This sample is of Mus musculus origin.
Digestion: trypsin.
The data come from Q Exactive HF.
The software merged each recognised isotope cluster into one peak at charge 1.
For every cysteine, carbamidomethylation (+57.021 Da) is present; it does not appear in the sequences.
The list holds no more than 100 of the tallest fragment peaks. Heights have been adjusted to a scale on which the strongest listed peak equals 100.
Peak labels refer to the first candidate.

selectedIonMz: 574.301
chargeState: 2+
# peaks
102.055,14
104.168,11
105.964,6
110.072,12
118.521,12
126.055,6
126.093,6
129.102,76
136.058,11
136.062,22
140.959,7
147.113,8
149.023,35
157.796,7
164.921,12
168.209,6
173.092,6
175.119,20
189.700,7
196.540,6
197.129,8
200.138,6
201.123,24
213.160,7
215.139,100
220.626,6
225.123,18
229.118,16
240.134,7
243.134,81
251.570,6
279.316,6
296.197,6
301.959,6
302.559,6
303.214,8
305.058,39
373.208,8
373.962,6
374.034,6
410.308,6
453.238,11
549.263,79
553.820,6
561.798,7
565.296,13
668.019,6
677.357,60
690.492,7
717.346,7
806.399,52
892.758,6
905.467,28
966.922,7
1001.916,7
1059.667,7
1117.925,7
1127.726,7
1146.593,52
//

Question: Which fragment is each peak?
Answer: y(1) at 175.119; y(5) at 549.263; y(6) at 677.357; y(7) at 806.399; y(8) at 905.467; y(8)^2+ at 453.238; b(2) at 243.134; b(2)-H2O at 225.123; a(1) at 102.055; a(2) at 215.139; precursor-H2O^2+ at 565.296; VE-CO internal at 201.123; LV internal at 213.160; VE internal at 229.118

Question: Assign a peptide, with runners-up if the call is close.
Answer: ELVEKSEASR, firm

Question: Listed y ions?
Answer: y1, y5, y6, y7 and y8.

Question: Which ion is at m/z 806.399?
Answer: You are looking at y(7) at m/z 806.399, which corresponds to the last 7 residues (EKSEASR), charge 1+.